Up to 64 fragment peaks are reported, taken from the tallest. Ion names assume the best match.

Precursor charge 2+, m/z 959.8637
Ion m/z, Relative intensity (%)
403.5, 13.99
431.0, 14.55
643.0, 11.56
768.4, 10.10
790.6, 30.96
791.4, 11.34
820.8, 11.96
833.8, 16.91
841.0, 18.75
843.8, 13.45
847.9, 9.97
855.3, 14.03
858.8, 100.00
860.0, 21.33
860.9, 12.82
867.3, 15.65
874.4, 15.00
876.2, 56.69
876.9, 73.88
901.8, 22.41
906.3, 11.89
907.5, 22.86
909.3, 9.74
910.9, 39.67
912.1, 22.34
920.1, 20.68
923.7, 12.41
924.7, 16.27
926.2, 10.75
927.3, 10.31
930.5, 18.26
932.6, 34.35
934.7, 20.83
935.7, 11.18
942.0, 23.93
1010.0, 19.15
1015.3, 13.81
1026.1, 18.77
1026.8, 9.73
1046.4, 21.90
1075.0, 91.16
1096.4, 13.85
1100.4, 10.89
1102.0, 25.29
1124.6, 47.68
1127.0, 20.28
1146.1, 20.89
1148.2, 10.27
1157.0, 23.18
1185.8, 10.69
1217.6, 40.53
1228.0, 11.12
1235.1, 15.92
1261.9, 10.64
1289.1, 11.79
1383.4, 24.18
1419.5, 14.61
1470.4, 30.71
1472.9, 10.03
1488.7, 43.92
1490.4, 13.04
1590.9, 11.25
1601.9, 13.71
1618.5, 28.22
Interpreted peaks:
932.6 → y8
1046.4 → y9 +N
1488.7 → y13
1217.6 → b11
1419.5 → b13 +DS
855.3 → b8-H2O
403.5 → a4
910.9 → prec-H3PO4^2
First choice: IFGLPDDDNTEDSAQDS[+79.9663]
Est. probability: 0.80
Other possibilities: IFGLPDDDNTEDS[+79.9663]AQDS, probability 0.20
Neutral mass: 1917.713 Da

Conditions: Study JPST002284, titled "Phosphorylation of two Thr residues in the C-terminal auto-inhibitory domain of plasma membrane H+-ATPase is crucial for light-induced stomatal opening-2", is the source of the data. The sample analysed here came from Arabidopsis thaliana. Conditions of this sample: material: guard cell protoplasts; extract: phosphopeptide enrichment (HAMMOC titania). Proteolytic enzyme: trypsin. What were the spectra measured on? LTQ Orbitrap. Fragment masses are of low resolution, good to about 0.5 m/z.